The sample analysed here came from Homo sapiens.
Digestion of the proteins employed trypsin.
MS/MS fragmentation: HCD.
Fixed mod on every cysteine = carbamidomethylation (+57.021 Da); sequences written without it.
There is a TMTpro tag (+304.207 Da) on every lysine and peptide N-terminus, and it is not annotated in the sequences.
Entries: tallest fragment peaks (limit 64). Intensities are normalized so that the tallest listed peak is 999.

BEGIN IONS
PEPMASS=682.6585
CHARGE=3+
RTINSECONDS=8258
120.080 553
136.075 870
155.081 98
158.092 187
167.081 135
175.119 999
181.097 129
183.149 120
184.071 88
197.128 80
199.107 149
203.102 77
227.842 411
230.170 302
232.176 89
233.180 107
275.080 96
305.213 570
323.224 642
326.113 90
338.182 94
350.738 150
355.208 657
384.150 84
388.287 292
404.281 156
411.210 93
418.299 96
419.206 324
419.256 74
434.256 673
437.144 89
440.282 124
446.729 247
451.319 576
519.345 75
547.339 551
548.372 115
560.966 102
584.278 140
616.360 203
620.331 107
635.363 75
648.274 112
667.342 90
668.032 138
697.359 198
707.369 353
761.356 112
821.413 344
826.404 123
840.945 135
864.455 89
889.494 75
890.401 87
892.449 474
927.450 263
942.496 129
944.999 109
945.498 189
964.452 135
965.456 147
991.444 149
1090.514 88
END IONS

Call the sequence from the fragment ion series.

Given a precursor m/z of 682.6585 and a charge of 3+, the neutral mass equals 2044.954 Da.

Series: y; read from: C-terminus; start: water plus a proton (19.018):
y1 175.119: +156.101 = R
y3 419.206: +244.087 = a gap that could be D + E, or M(+15.99) + P
y5 648.274: +229.068 = a gap that could be D + N
y6 761.356: +113.082 = L/I
y7 890.401: +129.045 = E
y8 991.444: +101.043 = T
Step from the final y ion to the whole peptide (MH+): 1054.52 = an unassigned stretch

The b ladder begins at 1.007 (a proton) and is read from the N-terminus:
b1 434.256: +433.249 = E with the terminal +304.21
b2 547.339: +113.083 = L/I
b3 707.369: +160.030 = C(+57.02)
b4 821.413: +114.044 = N
b5 892.449: +71.036 = A

The complement of y 991.444 lies 163.08 from b 892.449: Y

These singly charged ions give only part of the sequence: ELCNAYTEL{229.068}{244.087}R. Any L could be I.

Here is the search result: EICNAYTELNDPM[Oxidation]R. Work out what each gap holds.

- ND: calculated 229.070, observed 229.068
- PM[Oxidation]: calculated 244.088, observed 244.087
Calculated mass 2044.952 Da; observed 2044.954 Da.

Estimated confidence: confident
Peak annotations: Imm-Y at 136.075; y1-NH3 at 158.092; y1 at 175.119; intact tag at 305.213; y3-CH4SO at 355.208; y3 at 419.206; b1 at 434.256; a2 at 519.345; b2 at 547.339; y5-CH4SO at 584.278; y5 at 648.274; y6-CH4SO at 697.359; b3 at 707.369; y6 at 761.356; b4 at 821.413; y7-CH4SO at 826.404; a5 at 864.455; y7 at 890.401; b5 at 892.449; y8-CH4SO at 927.450; y8 at 991.444; y9-CH4SO at 1090.514